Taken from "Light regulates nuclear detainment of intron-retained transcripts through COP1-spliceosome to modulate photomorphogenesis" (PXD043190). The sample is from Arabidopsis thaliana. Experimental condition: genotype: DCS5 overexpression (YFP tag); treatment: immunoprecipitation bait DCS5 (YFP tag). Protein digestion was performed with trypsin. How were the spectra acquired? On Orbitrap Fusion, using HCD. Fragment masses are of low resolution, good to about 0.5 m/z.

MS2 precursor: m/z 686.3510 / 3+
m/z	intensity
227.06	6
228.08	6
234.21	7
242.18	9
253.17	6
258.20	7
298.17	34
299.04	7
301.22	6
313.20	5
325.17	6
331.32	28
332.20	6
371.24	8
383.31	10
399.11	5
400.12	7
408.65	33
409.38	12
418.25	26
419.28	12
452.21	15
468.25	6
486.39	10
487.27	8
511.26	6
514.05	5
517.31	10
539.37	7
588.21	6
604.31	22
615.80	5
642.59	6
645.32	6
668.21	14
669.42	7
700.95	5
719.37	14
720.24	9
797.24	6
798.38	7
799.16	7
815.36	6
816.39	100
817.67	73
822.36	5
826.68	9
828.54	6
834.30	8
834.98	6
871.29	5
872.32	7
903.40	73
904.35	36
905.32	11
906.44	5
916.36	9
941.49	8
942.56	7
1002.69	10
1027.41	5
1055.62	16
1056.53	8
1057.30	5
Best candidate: ALILQESADNVSPDSVSPSK, confident
Chemical formula: C87H145N23O34
Calculated mass: 2056.0324 Da
Share of listed intensity explained: 58%
Backbone bonds with an ion: 14 of 19
Precursor neutral mass: 2056.031 Da
Cleavage: one end was not made by the enzyme
Stretches of unproven order: A1-I3, L4-Q5, S7-A8, S19-K20
Interpreted peaks:
227.06	6	?
228.08	6	?
234.21	7	y2
242.18	9	?
253.17	6	?
258.20	7	?
298.17	34	b3
299.04	7	?
301.22	6	?
313.20	5	y3-H2O
325.17	6	?
331.32	28	y3
332.20	6	?
371.24	8	?
383.31	10	a4
399.11	5	?
400.12	7	?
408.65	33	y8^2+
409.38	12	?
418.25	26	y4
419.28	12	?
452.21	15	y9^2+
468.25	6	?
486.39	10	?
487.27	8	?
511.26	6	?
514.05	5	?
517.31	10	y5
539.37	7	b5
588.21	6	?
604.31	22	y6
615.80	5	?
642.59	6	?
645.32	6	?
668.21	14	b6
669.42	7	?
700.95	5	?
719.37	14	y7
720.24	9	y7 M+1
797.24	6	?
798.38	7	?
799.16	7	?
815.36	6	?
816.39	100	y8
817.67	73	?
822.36	5	?
826.68	9	b8
828.54	6	?
834.30	8	?
834.98	6	?
871.29	5	?
872.32	7	?
903.40	73	y9
904.35	36	y9 M+1
905.32	11	?
906.44	5	?
916.36	9	?
941.49	8	b9
942.56	7	?
1002.69	10	y10
1027.41	5	?
1055.62	16	b10
1056.53	8	b10 M+1
1057.30	5	?